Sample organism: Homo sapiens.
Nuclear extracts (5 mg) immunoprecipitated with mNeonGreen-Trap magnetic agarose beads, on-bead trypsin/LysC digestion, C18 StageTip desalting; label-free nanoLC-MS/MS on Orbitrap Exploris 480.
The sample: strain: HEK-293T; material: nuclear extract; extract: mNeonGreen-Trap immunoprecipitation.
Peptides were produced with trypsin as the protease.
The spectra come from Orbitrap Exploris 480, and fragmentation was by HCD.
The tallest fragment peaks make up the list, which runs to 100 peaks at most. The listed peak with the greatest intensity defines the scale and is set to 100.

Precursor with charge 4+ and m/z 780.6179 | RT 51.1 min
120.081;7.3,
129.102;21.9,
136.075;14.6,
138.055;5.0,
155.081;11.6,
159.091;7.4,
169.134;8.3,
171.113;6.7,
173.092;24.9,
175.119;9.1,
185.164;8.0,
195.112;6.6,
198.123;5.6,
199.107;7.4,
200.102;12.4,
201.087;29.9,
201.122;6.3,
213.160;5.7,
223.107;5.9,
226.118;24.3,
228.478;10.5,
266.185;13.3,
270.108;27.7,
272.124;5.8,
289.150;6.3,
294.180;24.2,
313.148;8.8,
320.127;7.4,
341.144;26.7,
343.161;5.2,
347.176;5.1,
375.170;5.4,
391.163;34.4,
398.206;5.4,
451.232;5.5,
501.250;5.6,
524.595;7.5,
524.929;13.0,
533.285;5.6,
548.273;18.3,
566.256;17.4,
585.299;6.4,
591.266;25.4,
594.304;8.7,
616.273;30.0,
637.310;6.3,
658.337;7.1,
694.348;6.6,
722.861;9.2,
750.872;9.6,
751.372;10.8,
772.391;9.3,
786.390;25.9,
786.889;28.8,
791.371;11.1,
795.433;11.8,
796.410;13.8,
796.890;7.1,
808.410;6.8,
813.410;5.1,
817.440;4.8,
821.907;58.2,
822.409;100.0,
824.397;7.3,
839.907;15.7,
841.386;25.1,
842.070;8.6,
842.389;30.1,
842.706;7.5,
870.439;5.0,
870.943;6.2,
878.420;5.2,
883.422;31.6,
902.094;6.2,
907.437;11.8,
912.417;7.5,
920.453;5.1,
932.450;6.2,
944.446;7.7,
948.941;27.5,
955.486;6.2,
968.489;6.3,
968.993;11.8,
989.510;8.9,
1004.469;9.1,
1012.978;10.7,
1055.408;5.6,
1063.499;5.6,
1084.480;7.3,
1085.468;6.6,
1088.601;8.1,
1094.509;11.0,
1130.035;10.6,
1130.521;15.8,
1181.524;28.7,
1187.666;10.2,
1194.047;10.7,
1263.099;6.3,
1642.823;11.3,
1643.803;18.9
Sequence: AEAQPVHQAYQMSSFEQPFRAPYHGSR
Estimated confidence: confident
Mods: none; Mass error: -1.4 ppm; Matched intensity: 23%; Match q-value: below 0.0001; Taxon: Homo sapiens; Neutral mass: 3118.442 Da; Stretches of unproven order: A1-E2, P5-V6, S14-F15, P18-S26
Annotation:
mz,ion
175.119,y1
594.304,y10(2+)
658.337,y11(2+)
722.861,y12(2+)
839.907,y14(2+)
883.422,y15(2+)
948.941,y16(2+)
1012.978,y17(2+)
1094.509,y18(2+)
1130.035,y19(2+)
1194.047,y20(2+)
842.070,y21(3+)
907.437,y23(3+)
201.087,b2
272.124,b3
932.450,b9
548.273,b10(2+)
585.299,y10-H2O(2+)
1004.469,y17-NH3(2+)
173.092,a2
533.285,internal-PVHQA
120.081,immonium F
136.075,immonium Y